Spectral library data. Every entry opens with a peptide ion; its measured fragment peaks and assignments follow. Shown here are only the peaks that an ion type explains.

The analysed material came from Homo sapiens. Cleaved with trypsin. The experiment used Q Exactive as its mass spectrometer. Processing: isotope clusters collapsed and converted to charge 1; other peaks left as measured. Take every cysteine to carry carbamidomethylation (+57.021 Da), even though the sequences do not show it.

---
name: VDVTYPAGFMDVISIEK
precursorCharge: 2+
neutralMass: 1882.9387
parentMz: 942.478
ms2:
  - mz: 120.0820
    intensity: 3414
    ann: "Imm-F"
  - mz: 129.1035
    intensity: 2274
    ann: "y1-H2O"
  - mz: 130.0869
    intensity: 1005
    ann: "y1-NH3"
  - mz: 136.0768
    intensity: 4526
    ann: "Imm-Y"
  - mz: 147.1136
    intensity: 1505
    ann: "y1"
  - mz: 187.1091
    intensity: 1630
    ann: "a2"
  - mz: 215.1039
    intensity: 4518
    ann: "b2"
  - mz: 258.1468
    intensity: 1259
    ann: "y2-H2O"
  - mz: 298.1415
    intensity: 4173
    ann: "internal-DVT-H2O"
  - mz: 314.1731
    intensity: 2043
    ann: "b3"
  - mz: 316.1530
    intensity: 2114
    ann: "internal-DVT"
  - mz: 397.2101
    intensity: 6398
    ann: "b4-H2O"
  - mz: 415.2246
    intensity: 1940
    ann: "b4"
  - mz: 476.2762
    intensity: 2474
    ann: "y4"
  - mz: 479.2180
    intensity: 1169
    ann: "internal-DVTY"
  - mz: 589.3600
    intensity: 1432
    ann: "y5"
  - mz: 619.2563
    intensity: 4497
    ann: "internal-PAGFMD"
  - mz: 1138.5848
    intensity: 2353
    ann: "y10"
  - mz: 1209.6257
    intensity: 1958
    ann: "y11"
  - mz: 1306.6809
    intensity: 10000
    ann: "y12"
Confidence in the match: 99%

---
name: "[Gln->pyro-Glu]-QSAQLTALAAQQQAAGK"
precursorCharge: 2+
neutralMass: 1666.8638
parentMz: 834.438
ms2:
  - mz: 129.1033
    intensity: 2532
    ann: "y1-H2O"
  - mz: 130.0877
    intensity: 880
    ann: "y1-NH3"
  - mz: 147.1137
    intensity: 1697
    ann: "y1"
  - mz: 197.1300
    intensity: 906
    ann: "internal-LT-H2O"
  - mz: 200.1044
    intensity: 3701
    ann: "internal-AQ"
  - mz: 204.1359
    intensity: 2590
    ann: "y2"
  - mz: 215.1408
    intensity: 1460
    ann: "internal-LT"
  - mz: 252.0994
    intensity: 892
    ann: "b3-H2O"
  - mz: 257.1260
    intensity: 864
    ann: "internal-QQ"
  - mz: 270.1096
    intensity: 2194
    ann: "b3"
  - mz: 275.1735
    intensity: 1842
    ann: "y3"
  - mz: 287.1367
    intensity: 4937
    ann: "internal-SAQ"
  - mz: 346.2120
    intensity: 2389
    ann: "y4"
  - mz: 370.1741
    intensity: 1777
    ann: "a4"
  - mz: 398.1692
    intensity: 10000
    ann: "b4"
  - mz: 457.2452
    intensity: 1020
    ann: "y5-NH3"
  - mz: 474.2700
    intensity: 1425
    ann: "y5"
  - mz: 511.2534
    intensity: 2690
    ann: "b5"
  - mz: 585.3033
    intensity: 1321
    ann: "y6-NH3"
  - mz: 594.2917
    intensity: 6660
    ann: "b6-H2O"
  - mz: 602.3308
    intensity: 1519
    ann: "y6"
  - mz: 612.3011
    intensity: 2175
    ann: "b6"
  - mz: 665.3284
    intensity: 5273
    ann: "b7-H2O"
  - mz: 713.3619
    intensity: 1141
    ann: "y7-NH3"
  - mz: 730.3912
    intensity: 1420
    ann: "y7"
  - mz: 796.4330
    intensity: 727
    ann: "b8"
  - mz: 801.4274
    intensity: 4331
    ann: "y8"
  - mz: 872.4651
    intensity: 5688
    ann: "y9"
  - mz: 985.5484
    intensity: 3721
    ann: "y10"
  - mz: 1056.5891
    intensity: 3508
    ann: "y11"
  - mz: 1157.6393
    intensity: 3513
    ann: "y12"
Confidence in the match: 99%

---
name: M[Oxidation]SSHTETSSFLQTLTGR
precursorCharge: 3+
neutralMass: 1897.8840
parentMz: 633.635
ms2:
  - mz: 120.0819
    intensity: 10000
    ann: "Imm-F"
  - mz: 158.0935
    intensity: 877
    ann: "y1-NH3"
  - mz: 159.0780
    intensity: 686
    ann: "internal-TG"
  - mz: 171.0778
    intensity: 605
    ann: "b2-CH4SO"
  - mz: 175.1206
    intensity: 2876
    ann: "y1"
  - mz: 187.1450
    intensity: 677
    ann: "internal-TL-CO"
  - mz: 197.1299
    intensity: 670
    ann: "internal-TL-H2O"
  - mz: 212.1041
    intensity: 665
    ann: "internal-QT-H2O"
  - mz: 215.1397
    intensity: 1371
    ann: "internal-TL"
  - mz: 230.1156
    intensity: 598
    ann: "internal-QT"
  - mz: 232.1417
    intensity: 636
    ann: "y2"
  - mz: 233.1665
    intensity: 775
    ann: "internal-FL-CO"
  - mz: 242.1525
    intensity: 617
    ann: "internal-LQ"
  - mz: 261.1600
    intensity: 766
    ann: "internal-FL"
  - mz: 316.1638
    intensity: 554
    ann: "y3-NH3"
  - mz: 329.1896
    intensity: 581
    ann: "y6-H2O^2"
  - mz: 333.1906
    intensity: 1497
    ann: "y3"
  - mz: 446.2759
    intensity: 1583
    ann: "y4"
  - mz: 459.1704
    intensity: 622
    ann: "b4"
  - mz: 547.3250
    intensity: 4890
    ann: "y5"
  - mz: 657.3719
    intensity: 770
    ann: "y6-H2O"
  - mz: 658.3599
    intensity: 2001
    ann: "y6-NH3"
  - mz: 675.3849
    intensity: 4241
    ann: "y6"
  - mz: 689.2634
    intensity: 783
    ann: "b6"
  - mz: 772.3011
    intensity: 556
    ann: "b7-H2O"
  - mz: 788.4714
    intensity: 2076
    ann: "y7"
  - mz: 859.3330
    intensity: 533
    ann: "b8-H2O"
  - mz: 946.3601
    intensity: 2159
    ann: "b9-H2O"
  - mz: 1093.4340
    intensity: 596
    ann: "b10-H2O"
Confidence in the match: 98%

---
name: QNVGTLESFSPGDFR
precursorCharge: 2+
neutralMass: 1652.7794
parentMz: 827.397
ms2:
  - mz: 120.0820
    intensity: 2448
    ann: "Imm-F"
  - mz: 159.0780
    intensity: 669
    ann: "internal-GT"
  - mz: 175.1204
    intensity: 1962
    ann: "y1"
  - mz: 197.1299
    intensity: 2006
    ann: "internal-TL-H2O"
  - mz: 215.1406
    intensity: 2869
    ann: "internal-TL"
  - mz: 225.1000
    intensity: 2373
    ann: "b2-H2O"
  - mz: 225.1248
    intensity: 628
    ann: "internal-LE-H2O"
  - mz: 226.0837
    intensity: 1852
    ann: "b2-NH3"
  - mz: 243.1107
    intensity: 2642
    ann: "b2"
  - mz: 243.1357
    intensity: 1295
    ann: "internal-LE"
  - mz: 270.1107
    intensity: 564
    ann: "internal-PGD"
  - mz: 322.1898
    intensity: 10000
    ann: "y2"
  - mz: 325.1531
    intensity: 1062
    ann: "b3-NH3"
  - mz: 371.2318
    intensity: 1763
    ann: "internal-VGTL"
  - mz: 382.1736
    intensity: 608
    ann: "b4-NH3"
  - mz: 483.2185
    intensity: 637
    ann: "b5-NH3"
  - mz: 574.2679
    intensity: 1199
    ann: "y5-NH3"
  - mz: 591.2936
    intensity: 2830
    ann: "y5"
  - mz: 678.3275
    intensity: 2368
    ann: "y6"
  - mz: 825.3963
    intensity: 1514
    ann: "y7"
  - mz: 912.4274
    intensity: 4458
    ann: "y8"
  - mz: 1023.4682
    intensity: 966
    ann: "y9-H2O"
  - mz: 1041.4716
    intensity: 3782
    ann: "y9"
  - mz: 1154.5560
    intensity: 2307
    ann: "y10"
  - mz: 1255.6084
    intensity: 793
    ann: "y11"
  - mz: 1294.6141
    intensity: 618
    ann: "y12-H2O"
  - mz: 1312.6296
    intensity: 4487
    ann: "y12"
  - mz: 1411.6953
    intensity: 1565
    ann: "y13"
Confidence in the match: 99%